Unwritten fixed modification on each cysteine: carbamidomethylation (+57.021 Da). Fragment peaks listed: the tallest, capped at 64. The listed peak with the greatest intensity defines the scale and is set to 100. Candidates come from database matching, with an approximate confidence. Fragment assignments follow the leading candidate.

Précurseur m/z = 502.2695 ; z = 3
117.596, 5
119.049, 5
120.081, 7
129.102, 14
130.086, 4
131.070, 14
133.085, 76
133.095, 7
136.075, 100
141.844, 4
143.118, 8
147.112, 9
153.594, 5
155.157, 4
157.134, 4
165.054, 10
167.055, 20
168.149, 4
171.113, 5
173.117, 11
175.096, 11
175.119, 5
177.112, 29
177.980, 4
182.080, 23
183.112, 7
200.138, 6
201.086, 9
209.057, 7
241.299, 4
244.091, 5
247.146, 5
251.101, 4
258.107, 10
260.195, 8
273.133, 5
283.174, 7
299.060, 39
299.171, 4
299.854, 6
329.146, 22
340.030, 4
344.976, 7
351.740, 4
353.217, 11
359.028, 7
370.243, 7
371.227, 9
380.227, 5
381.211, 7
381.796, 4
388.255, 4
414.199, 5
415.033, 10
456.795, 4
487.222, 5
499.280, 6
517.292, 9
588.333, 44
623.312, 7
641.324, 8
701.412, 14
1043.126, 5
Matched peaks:
* 136.075 = immonium Y
* 588.333 = y5
* 329.146 = int(AEQ)
* 129.102 = y1-H2O
* 701.412 = y6
* 147.112 = y1
* 371.227 = y3-NH3
* 517.292 = y4
* 260.195 = y2
* 641.324 = b6
* 370.243 = y3-H2O
* 381.211 = b4-NH3
* 623.312 = b6-H2O
* 499.280 = y4-H2O
* 200.138 = a2
* 380.227 = b4-H2O
* 414.199 = int(GLEN)
* 388.255 = y3
* 130.086 = y1-NH3
Shortlist:
- QVGLENYLAEQIK (prob. 99%)
Precursor mass error: -4.4 ppm | Explained intensity: 40% | Cleavages seen: 7 of 12 | Source protein: Bacterioferritin (bfrB, A0A0K2G8K8) | Observed mass: 1503.787 Da | Order not shown by the fragments: Q1-N6

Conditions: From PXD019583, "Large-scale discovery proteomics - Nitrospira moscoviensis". This one is from Nitrospira moscoviensis. Sample conditions: run type: fraction series; strain: M-1; genome: NZ_CP011801.1; material: cells; medium: NOB mineral salts medium with nitrite; setting: membrane bioreactor, steady state; extract: soluble protein fraction, high pH reversed-phase fractionated; fraction: high pH fraction 4. The proteins had been digested by trypsin. The measurements were made on Q Exactive.